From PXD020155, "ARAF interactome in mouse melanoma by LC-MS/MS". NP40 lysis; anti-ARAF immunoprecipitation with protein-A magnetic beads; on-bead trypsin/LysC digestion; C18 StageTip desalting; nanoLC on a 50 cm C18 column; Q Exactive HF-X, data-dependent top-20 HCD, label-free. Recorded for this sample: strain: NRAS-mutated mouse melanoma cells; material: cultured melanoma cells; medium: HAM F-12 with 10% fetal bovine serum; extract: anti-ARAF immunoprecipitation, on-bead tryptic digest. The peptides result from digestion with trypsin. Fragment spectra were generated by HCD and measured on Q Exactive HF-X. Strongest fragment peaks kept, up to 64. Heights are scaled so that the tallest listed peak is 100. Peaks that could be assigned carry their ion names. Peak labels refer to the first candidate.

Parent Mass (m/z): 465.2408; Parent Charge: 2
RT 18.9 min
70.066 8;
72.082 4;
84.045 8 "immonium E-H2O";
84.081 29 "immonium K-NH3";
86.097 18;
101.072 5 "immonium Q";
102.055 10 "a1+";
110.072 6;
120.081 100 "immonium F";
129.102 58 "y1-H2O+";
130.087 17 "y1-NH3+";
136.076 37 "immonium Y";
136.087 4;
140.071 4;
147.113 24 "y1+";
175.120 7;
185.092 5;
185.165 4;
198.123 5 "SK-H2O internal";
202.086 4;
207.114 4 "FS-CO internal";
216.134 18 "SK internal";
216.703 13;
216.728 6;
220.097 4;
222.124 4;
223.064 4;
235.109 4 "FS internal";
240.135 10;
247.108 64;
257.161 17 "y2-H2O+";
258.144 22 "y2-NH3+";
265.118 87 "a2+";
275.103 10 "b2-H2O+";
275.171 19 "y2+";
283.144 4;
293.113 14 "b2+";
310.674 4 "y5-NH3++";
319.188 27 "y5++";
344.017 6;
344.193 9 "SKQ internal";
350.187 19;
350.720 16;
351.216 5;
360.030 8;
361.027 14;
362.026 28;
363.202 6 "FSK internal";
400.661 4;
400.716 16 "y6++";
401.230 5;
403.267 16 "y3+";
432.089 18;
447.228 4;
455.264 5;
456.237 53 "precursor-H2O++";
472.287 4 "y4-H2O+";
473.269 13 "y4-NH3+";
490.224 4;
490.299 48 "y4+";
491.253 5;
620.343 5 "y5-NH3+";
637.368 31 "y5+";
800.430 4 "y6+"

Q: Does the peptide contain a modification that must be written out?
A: No reportable modification.

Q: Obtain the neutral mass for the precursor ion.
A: 928.467 Da, obtained as 2 × (m/z − 1.00728).

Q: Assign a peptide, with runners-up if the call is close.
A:
#1 EYFSKQK (prob. 99%)

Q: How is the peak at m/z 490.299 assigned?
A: The peak at m/z 490.299 is the ion y4+, which here means the last 4 residues (SKQK), charge 1+.